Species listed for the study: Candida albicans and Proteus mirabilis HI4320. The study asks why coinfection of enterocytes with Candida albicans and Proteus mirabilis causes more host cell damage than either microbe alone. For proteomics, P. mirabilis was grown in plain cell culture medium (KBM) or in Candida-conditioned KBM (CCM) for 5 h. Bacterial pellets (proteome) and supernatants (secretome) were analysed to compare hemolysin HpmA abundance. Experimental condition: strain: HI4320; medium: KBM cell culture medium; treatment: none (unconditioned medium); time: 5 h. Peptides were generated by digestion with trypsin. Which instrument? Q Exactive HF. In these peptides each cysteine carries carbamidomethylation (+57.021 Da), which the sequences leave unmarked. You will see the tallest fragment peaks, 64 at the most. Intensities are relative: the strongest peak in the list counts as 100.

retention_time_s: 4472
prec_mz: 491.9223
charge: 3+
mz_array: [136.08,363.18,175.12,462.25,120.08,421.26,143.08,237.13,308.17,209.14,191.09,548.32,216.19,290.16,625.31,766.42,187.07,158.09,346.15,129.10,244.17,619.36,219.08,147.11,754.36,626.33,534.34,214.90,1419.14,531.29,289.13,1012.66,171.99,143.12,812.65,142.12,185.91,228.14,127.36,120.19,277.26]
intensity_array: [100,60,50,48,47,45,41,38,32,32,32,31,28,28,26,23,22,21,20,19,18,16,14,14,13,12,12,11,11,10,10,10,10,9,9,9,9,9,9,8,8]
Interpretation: HVALLGEEYVGMR (secure)
Calculated monoisotopic mass: 1472.7446 Da
Error: +0.3 ppm
Share of listed intensity explained: 57%
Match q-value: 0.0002
Source protein: Na(+)-translocating NADH-quinone reductase subunit A (nqrA, B4EUT4)
Protein positions: 28-40
Taxon: Proteus mirabilis
Identified fragments: Imm-Y 136.08; y1-NH3 158.09; y1 175.12; int(GE) 187.07; a2 209.14; b2 237.13; y2-NH3 289.13; b3-H2O 290.16; b3 308.17; y3-NH3 346.15; y3 363.18; b4 421.26; y4 462.25; b5 534.34; y5 625.31; y6 754.36